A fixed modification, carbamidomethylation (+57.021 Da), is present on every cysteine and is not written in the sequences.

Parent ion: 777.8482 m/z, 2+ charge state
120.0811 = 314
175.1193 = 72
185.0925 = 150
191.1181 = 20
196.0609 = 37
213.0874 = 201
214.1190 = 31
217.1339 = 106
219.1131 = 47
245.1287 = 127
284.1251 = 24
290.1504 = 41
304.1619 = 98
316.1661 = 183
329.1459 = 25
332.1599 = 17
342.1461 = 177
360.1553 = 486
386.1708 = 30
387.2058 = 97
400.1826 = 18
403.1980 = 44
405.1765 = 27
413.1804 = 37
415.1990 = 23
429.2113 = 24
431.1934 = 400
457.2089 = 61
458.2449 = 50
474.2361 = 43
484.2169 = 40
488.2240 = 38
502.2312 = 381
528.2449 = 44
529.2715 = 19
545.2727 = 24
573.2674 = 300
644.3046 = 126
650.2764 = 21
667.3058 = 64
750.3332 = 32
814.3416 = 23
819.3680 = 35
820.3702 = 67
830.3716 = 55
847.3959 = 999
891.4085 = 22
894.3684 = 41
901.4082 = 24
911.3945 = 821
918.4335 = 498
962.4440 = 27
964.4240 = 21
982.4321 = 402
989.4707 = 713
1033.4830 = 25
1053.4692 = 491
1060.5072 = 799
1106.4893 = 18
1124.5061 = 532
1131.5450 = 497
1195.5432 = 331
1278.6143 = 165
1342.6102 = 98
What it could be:
1) DPFAAAAPM(ox)YAEER (confidence 99%)
Modifications: oxidation on M9; Elemental formula: C68H99N17O23S; Theoretical neutral mass: 1553.6820 Da; Share of listed intensity explained: 94%; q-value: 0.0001; Source protein: RNA-binding protein 4.1-like isoform X1 (LOC113504925, A0A7E5WR67); Position in protein: 180-193; Protein's organism: Trichoplusia ni; Order taken from the database: D1-P2, Y10-E12
Fragment matches:
120.08 → imm F
175.12 → y1
185.09 → a2
191.12 → FA-28 internal
213.09 → b2
214.12 → AAA internal
217.13 → PF-28 internal
219.11 → FA internal
245.13 → PF internal
290.15 → FAA internal
304.16 → y2
316.17 → PFA internal
332.16 → a3
342.15 → b3-18
360.16 → b3
387.21 → PFAA internal
403.20 → a4
413.18 → b4-18
415.20 → y3-18
431.19 → b4
474.24 → a5
484.22 → b5-18
502.23 → b5
545.27 → a6
573.27 → b6
644.30 → b7
650.28 → y5-17
667.31 → y5
814.34 → y6
847.40 → y7-64
894.37 → y7-17
911.39 → y7
918.43 → y8-64
964.42 → y8-18
982.43 → y8
989.47 → y9-64
1053.47 → y9
1060.51 → y10-64
1106.49 → y10-18
1124.51 → y10
1131.55 → y11-64
1195.54 → y11
1278.61 → y12-64
1342.61 → y12

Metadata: Species in the dataset: Spodoptera frugiperda and Trichoplusia ni. Sample details: strain: High Five; material: cells; extract: tryptic peptides, high pH reversed-phase prefractionated; method: MaxQuant Andromeda peak list, HCD FTMS. Digestion was done with trypsin. Fragment m/z values are singly charged equivalents where a charge could be assigned, and as recorded otherwise.